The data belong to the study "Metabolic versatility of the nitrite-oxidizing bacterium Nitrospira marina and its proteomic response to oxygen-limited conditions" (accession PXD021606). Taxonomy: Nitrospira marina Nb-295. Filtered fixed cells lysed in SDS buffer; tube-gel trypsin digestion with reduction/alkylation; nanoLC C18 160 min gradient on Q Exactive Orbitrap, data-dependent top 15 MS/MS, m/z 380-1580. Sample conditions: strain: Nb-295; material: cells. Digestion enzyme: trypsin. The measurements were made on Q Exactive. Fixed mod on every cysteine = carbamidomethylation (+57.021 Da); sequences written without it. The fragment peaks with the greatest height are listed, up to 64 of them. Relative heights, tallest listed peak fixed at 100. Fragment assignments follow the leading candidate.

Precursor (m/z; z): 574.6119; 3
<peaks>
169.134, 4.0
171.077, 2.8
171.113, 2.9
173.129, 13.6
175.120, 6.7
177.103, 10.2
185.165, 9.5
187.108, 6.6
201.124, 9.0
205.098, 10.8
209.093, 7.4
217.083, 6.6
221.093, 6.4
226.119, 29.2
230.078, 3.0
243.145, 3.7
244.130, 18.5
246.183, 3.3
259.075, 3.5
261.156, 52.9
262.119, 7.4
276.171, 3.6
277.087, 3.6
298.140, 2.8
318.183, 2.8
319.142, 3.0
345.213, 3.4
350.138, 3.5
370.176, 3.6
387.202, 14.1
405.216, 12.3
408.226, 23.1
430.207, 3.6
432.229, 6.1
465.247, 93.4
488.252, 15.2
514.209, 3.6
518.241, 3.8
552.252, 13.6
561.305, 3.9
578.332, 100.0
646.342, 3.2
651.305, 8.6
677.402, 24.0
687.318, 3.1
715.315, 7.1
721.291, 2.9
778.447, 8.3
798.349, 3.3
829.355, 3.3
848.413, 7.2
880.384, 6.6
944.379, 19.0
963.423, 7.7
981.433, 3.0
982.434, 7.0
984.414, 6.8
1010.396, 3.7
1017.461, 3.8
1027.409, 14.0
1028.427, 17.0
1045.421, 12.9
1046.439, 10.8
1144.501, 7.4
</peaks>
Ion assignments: 171.113 (LG internal) | 173.129 (TV-28 internal) | 177.103 (GF-28 internal) | 201.124 (TV internal) | 205.098 (GF internal) | 217.083 (DT internal) | 230.078 (ND internal) | 243.145 (y2-18) | 244.130 (y2-17) | 259.075 (EM[Oxidation]-18 internal) | 261.156 (y2) | 262.119 (FN internal) | 276.171 (b2) | 277.087 (EM[Oxidation] internal) | 318.183 (LGF internal) | 319.142 (GFN internal) | 387.202 (b3-18) | 405.216 (b3) | 408.226 (y3) | 432.229 (LGFN internal) | 465.247 (y4) | 488.252 (b4-64) | 514.209 (b8-18^2) | 552.252 (b4) | 561.305 (y5-17) | 578.332 (y5) | 677.402 (y6) | 687.318 (a5) | 715.315 (b5) | 778.447 (y7) | 829.355 (b6) | 880.384 (b7-64) | 944.379 (b7) | 981.433 (b8-64) | 1144.501 (b9)
Top candidate: KFEM[Oxidation]YNDTVLGFNK
Confidence: 0.99
Competing matches: none found
PTMs: oxidation on M4
Elemental formula: C78H116N18O24S
Calculated mass: 1720.8131 Da
Mass error: +0.5 ppm
Cleavages seen: 11 of 13
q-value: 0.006
Protein: Nitrite oxidoreductase beta subunit (nxrB, U6BKS5)